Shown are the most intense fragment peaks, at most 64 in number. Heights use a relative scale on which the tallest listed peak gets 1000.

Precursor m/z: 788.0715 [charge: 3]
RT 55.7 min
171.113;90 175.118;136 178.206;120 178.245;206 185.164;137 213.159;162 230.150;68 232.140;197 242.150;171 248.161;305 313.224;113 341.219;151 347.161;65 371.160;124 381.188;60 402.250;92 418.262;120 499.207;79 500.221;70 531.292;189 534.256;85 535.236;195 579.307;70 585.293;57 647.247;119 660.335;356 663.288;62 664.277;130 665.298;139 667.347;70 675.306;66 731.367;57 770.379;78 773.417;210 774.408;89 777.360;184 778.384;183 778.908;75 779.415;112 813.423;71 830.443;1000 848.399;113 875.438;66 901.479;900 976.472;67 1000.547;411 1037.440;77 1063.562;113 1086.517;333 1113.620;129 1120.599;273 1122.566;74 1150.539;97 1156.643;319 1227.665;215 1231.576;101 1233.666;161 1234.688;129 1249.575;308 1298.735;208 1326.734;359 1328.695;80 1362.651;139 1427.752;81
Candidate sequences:
1) LVVGATGPM[Oxidation]DEYLVAGLEEINR (confidence 0.99)
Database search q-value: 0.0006 | Measured neutral mass: 2361.193 Da
Peak labels:
  171.113 int(VA)
  175.118 y1
  185.164 a2
  213.159 b2
  242.150 int(AGL)
  341.219 int(LVAG)
  402.250 y3
  531.292 y4
  660.335 y5
  773.417 y6
  813.423 y7-NH3
  830.443 y7
  901.479 y8
  1000.547 y9
  1086.517 b11
  1113.620 y10
  1231.576 b12-H2O
  1249.575 b12
  1362.651 b13

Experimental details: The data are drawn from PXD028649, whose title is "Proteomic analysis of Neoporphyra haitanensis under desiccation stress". The sample under study is from Pyropia haitanensis. The study asks how the intertidal red alga Neoporphyra haitanensis responds at the protein level to desiccation and rehydration cycling. Thalli were air-dried to set relative water contents and then rehydrated. These runs compare fully hydrated thalli with thalli dried to 5% relative water content, using label-free proteomics. Freeze-dried thalli lysed in SDT buffer, acetone-precipitated, trypsin-digested, desalted; peptides fractionated and analysed by nano-LC (Easy-nLC 1200, PepMap C18) MS/MS on an Orbitrap Fusion Lumos; label-free quantification. The sample: material: thalli; treatment: desiccation to 5% relative water content. Digest: trypsin. Fragmentation by HCD; spectra measured on Orbitrap Fusion Lumos.